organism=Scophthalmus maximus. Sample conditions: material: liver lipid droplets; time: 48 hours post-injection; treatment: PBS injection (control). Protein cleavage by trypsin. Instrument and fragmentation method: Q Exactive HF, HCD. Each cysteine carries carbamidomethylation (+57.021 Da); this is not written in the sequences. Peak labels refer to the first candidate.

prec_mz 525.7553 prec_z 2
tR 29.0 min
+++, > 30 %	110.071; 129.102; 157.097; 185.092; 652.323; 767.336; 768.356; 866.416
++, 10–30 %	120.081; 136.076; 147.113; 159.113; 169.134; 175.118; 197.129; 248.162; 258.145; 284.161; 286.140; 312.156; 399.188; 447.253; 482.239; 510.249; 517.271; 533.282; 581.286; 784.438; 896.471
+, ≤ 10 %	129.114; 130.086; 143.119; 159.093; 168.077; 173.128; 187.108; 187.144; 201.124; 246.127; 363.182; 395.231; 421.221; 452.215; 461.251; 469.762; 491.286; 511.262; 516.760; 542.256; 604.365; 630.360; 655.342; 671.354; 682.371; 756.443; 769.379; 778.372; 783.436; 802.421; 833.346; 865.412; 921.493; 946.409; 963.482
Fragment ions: 175.118 y(1) | 363.182 y(3) | 510.249 y(4) | 581.286 y(5) | 652.323 y(6) | 866.416 y(8) | 963.482 y(9) | 482.239 y(9)++ | 185.092 b(2) | 284.161 b(3) | 399.188 b(4) | 452.215 b(5)-H2O | 157.097 a(2) | 169.134 internal-PV-CO | 197.129 internal-PV | 286.140 internal-VDA | 312.156 internal-PVD | 120.081 imm F | 129.114 imm R
Ranking: {"SPVDAAFMGR": "confident, 99%"}
Mods: none
Theoretical neutral mass: 1049.4964 Da
Precursor mass error: -0.3 ppm
Explained intensity: 38%
Bond coverage: 8 of 9
Residues whose order the peaks leave open: M8-G9